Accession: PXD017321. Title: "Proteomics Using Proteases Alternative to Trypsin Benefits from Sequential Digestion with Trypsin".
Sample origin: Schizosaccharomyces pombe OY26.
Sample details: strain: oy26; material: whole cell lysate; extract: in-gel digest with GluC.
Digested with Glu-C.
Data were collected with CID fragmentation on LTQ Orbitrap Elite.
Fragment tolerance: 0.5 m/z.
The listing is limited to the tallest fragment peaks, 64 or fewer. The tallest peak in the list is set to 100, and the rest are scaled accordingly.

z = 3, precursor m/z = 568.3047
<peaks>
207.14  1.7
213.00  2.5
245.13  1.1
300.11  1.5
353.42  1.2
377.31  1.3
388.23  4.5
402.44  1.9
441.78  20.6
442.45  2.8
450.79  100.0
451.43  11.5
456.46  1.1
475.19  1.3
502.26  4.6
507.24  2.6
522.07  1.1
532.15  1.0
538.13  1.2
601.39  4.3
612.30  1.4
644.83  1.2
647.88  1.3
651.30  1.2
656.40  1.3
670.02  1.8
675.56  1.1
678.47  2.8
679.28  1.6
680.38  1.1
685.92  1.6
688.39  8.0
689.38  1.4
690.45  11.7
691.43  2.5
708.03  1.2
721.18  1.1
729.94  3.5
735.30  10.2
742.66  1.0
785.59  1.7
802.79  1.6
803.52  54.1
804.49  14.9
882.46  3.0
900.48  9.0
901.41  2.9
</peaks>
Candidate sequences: {"SFLKDVIPDSVRTPE": "confident"}
Mass error: -0.9 ppm
Matched intensity: 74%
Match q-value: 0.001
Source protein: Putative glycine dehydrogenase (decarboxylating), mitochondrial (gcv2, Q09785)
Position in protein: 89-103
Organism: Schizosaccharomyces pombe
Precursor neutral mass: 1701.892 Da
Ion assignments:
ion	m/z
y4	502.26
y6	688.39
y9^2	507.24
y12^2	678.47
y13^2	735.30
b6	690.45
b13^2	729.94
b8-H2O^2 or y8-H2O^2	441.78
y8^2 or b8^2	450.79
b7 or y7	803.52
y8 or b8	900.48
y6 iso1	689.38
b6 iso1	691.43